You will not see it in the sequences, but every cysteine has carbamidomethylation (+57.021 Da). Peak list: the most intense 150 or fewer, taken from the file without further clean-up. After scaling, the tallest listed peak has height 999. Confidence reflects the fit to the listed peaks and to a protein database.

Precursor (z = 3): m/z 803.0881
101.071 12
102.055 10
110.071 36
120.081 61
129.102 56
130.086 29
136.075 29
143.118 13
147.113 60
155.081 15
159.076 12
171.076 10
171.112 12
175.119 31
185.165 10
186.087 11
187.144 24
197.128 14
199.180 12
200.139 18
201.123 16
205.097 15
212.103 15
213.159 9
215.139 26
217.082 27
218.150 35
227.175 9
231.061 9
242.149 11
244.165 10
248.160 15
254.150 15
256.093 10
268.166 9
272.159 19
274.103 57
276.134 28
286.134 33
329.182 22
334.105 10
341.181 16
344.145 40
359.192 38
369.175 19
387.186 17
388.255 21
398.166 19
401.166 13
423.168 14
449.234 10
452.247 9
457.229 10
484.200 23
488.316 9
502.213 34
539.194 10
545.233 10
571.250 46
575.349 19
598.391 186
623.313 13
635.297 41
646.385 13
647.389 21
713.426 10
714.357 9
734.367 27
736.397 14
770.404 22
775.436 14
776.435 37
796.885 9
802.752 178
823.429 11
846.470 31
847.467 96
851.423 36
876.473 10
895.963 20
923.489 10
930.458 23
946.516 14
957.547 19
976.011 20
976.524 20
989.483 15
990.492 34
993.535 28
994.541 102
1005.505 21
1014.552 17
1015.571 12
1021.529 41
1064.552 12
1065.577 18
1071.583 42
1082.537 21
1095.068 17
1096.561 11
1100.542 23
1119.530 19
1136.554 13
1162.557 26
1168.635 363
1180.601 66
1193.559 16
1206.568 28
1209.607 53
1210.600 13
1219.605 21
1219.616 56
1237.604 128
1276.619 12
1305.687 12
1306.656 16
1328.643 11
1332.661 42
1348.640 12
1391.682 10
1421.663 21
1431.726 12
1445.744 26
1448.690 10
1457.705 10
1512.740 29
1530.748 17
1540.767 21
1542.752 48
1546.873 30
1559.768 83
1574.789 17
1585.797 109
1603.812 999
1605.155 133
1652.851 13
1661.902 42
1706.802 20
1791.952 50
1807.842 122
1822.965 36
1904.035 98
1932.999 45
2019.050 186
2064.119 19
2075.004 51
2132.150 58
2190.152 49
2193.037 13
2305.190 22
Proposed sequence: DDLLQAVNDHQVLVIVGETGSGK (prob. 0.90)
Mods: none
Monoisotopic mass: 2406.2391 Da
Error: +1.4 ppm
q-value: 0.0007
Labelled peaks: 101.071 [Q immonium], 102.055 [E immonium], 110.071 [H immonium], 129.102 [y(1)-H2O], 130.086 [y(1)-NH3], 147.113 [y(1)], 231.061 [b(2)], 344.145 [b(3)], 449.234 [y(5)], 457.229 [b(4)], 635.297 [y(7)], 734.367 [y(8)], 851.423 [b(8)-H2O], 876.473 [y(17)²⁺], 946.516 [y(10)], 976.011 [y(19)²⁺], 1021.529 [b(19)-H2O²⁺], 1348.640 [b(12)], 1652.851 [y(16)], 1822.965 [y(18)], 1932.999 [y(19)-H2O], 2064.119 [y(20)]

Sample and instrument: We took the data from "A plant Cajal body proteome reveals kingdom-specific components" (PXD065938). The sample material stems from Nicotiana benthamiana. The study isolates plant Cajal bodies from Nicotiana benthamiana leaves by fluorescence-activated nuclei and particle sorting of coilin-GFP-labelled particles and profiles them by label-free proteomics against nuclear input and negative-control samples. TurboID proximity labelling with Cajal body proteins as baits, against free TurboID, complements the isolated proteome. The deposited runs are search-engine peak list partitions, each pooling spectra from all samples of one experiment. Sample details: material: leaf nuclear fractions and isolated Cajal bodies; extract: fluorescence-activated sorted nuclei and particles, crosslink reversed; method: label-free, Orbitrap Exploris 480, top20 HCD; pooled peak list. The proteins were cleaved with trypsin. Fragment m/z values are singly charged equivalents where a charge could be assigned, and as recorded otherwise.